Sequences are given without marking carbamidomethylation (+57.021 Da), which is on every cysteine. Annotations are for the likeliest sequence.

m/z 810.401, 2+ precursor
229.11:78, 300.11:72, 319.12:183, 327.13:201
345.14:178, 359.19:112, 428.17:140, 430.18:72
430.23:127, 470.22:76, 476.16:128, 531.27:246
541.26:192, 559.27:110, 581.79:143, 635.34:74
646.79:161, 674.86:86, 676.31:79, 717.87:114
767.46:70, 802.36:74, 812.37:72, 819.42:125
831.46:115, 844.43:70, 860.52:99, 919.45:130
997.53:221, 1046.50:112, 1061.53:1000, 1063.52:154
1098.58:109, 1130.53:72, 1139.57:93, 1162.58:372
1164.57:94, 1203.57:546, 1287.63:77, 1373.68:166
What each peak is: [(1061.53, "y9"), (531.27, "y9 2+"), (1162.58, "y10 +T"), (581.79, "y10 2+"), (345.14, "b4"), (559.27, "b6 +IT"), (997.53, "y9-CH4SO"), (1098.58, "y10-CH4SO"), (327.13, "b4-H2O"), (541.26, "b6-H2O"), (359.19, "int. GSIT")]
ID: AEGSITPM(ox)ETEGLLR
Match probability: 0.60
Also possible: none found
Neutral mass: 1618.787 Da

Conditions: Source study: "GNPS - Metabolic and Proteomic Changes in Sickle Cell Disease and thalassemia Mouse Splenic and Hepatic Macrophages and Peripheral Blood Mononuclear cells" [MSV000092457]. In terms of species, the sample is from Mus musculus. Sample details: material: spleen macrophages; health: beta-thalassemia; genotype: Hbbth3/+ (heterozygous beta1/beta2 globin deletion). Proteins were proteolysed with trypsin. The instrument in this experiment was timsTOF Pro 2.